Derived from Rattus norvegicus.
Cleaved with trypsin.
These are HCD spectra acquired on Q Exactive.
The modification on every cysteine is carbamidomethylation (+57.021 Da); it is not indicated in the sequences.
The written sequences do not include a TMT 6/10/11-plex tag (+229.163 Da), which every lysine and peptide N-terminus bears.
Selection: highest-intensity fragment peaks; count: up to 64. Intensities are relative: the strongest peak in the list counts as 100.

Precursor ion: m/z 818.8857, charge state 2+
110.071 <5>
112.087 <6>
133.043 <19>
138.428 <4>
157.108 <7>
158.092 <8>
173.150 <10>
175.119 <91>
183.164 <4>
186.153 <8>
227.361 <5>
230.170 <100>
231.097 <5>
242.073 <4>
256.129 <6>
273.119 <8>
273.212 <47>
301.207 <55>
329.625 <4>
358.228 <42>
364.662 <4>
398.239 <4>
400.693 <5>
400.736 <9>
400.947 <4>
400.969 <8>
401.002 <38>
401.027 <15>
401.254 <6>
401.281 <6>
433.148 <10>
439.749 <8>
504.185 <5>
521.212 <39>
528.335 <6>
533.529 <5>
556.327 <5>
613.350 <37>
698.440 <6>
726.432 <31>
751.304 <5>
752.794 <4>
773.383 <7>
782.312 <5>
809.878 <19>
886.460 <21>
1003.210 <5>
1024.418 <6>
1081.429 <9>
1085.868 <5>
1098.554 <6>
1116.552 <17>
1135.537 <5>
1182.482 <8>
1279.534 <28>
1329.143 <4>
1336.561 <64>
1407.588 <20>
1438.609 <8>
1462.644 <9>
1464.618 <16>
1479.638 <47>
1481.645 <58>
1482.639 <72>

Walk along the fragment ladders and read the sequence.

Since the precursor at m/z 818.8857 has charge 2+, its neutral mass is 1635.757 Da.

y series | from C-terminus | start H2O + H+ (19.018):
y1 175.119: +156.101 = R
y? 521.212: +346.093 = tentatively C(+57.02) + W, order unknown
y? 751.304: +230.092 = tentatively E + T, or M + V, order unknown
y? 1024.418: +273.114 = tentatively C(+57.02) + L/I, or S + W, order unknown
y? 1081.429: +57.011 = G
y? 1182.482: +101.053 = T
y? 1279.534: +97.052 = P
y? 1336.561: +57.027 = G
Last y ion to whole peptide (MH+): 300.20 = A with the terminal +229.16

With a proton (1.007) as the starting point, the b ladder from the N-terminus reads:
b1 301.207: +300.200 = A with the terminal +229.16
b2 358.228: +57.021 = G
b4 556.327: +198.099 = tentatively P + T, order unknown
b5 613.350: +57.023 = G
b6 726.432: +113.082 = L/I
b7 886.460: +160.028 = C(+57.02)
b9 1116.552: +230.092 = tentatively E + T, or M + V, order unknown
b? 1462.644: +346.092 = tentatively C(+57.02) + W, order unknown
Subtract the last b ion from the whole peptide (MH+, less water): 156.11 = R

Combined: AGPTGLC[gap 230.092][gap 346.092]R. These steps give only the mass of each gap. Read L as L or I.

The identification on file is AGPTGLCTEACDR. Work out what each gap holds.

TE weighs 230.090, for the gap of 230.092.
AC(+57.02)D weighs 346.095, for the gap of 346.092.
Calculated mass 1635.755 Da; observed 1635.757 Da.

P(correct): 99%
Interpreted peaks:
* 230.170 = tag ion
* 175.119 = y1
* 1336.561 = y12
* 301.207 = b1
* 273.212 = a1
* 358.228 = b2
* 521.212 = y4
* 613.350 = b5
* 726.432 = b6
* 1279.534 = y11
* 886.460 = b7
* 133.043 = immonium C(cam)
* 809.878 = precursor-H2O²⁺
* 1116.552 = b9
* 433.148 = y3-NH3
* 1462.644 = b12
* 1081.429 = y9
* 273.119 = y2-NH3
* 158.092 = y1-NH3
* 1182.482 = y10
* 157.108 = y1-H2O
* 698.440 = a6
* 256.129 = int GPT
* 1098.554 = b9-H2O
* 1024.418 = y8
* 112.087 = immonium R-NH3
* 528.335 = a4
* 504.185 = y4-NH3
* 751.304 = y6
* 556.327 = b4
* 231.097 = int TE